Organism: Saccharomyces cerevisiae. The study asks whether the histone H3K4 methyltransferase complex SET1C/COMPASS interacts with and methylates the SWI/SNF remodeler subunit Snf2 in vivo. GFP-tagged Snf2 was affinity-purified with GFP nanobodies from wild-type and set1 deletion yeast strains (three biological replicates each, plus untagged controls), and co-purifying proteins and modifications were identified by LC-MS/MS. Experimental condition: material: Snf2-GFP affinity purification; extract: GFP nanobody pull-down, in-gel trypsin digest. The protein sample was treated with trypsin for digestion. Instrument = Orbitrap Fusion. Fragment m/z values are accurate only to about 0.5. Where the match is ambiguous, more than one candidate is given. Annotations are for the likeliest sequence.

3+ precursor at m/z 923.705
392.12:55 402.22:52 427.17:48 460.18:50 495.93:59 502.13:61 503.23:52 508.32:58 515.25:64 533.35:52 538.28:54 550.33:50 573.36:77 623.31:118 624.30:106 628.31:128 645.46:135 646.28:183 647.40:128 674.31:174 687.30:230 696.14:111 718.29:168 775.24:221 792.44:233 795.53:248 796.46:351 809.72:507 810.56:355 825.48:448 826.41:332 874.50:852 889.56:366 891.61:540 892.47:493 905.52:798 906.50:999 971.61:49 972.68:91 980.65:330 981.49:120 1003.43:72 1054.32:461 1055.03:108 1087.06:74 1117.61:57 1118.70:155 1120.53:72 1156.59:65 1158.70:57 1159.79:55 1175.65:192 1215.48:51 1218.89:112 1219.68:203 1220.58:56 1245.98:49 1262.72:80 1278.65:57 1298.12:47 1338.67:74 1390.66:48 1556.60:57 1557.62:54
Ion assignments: [(573.36, "y_4"), (687.30, "y_5"), (889.56, "y_7"), (1003.43, "y_8"), (775.24, "y_13++"), (825.48, "y_14++"), (980.65, "y_17++"), (1054.32, "y_18++"), (1175.65, "y_20++"), (1120.53, "b_11"), (971.61, "y_17-H2O++"), (645.46, "b_7-H2O"), (792.44, "b_8-H2O"), (891.61, "b_9-H2O"), (1158.70, "b_22-H2O++"), (646.28, "b_13-H2O++ or b_7-NH3"), (1118.70, "y_9 or y_19++")]
Possible sequences:
1) SSSASNEFVPNTSDNNN(+0.98)NSN(+0.98)NHNM(+15.99)R (long shot)
2) SSSASNEFVPNTSDNN(+0.98)NNSN(+0.98)NHNM(+15.99)R (long shot)
3) SSSASNEFVPNTSDN(+0.98)NNNSN(+0.98)NHNM(+15.99)R (long shot)
4) SSSASNEFVPNTSDNNNN(+0.98)SN(+0.98)NHNM(+15.99)R (long shot)
The doubt is over which residue is modified.
Observed mass: 2768.093 Da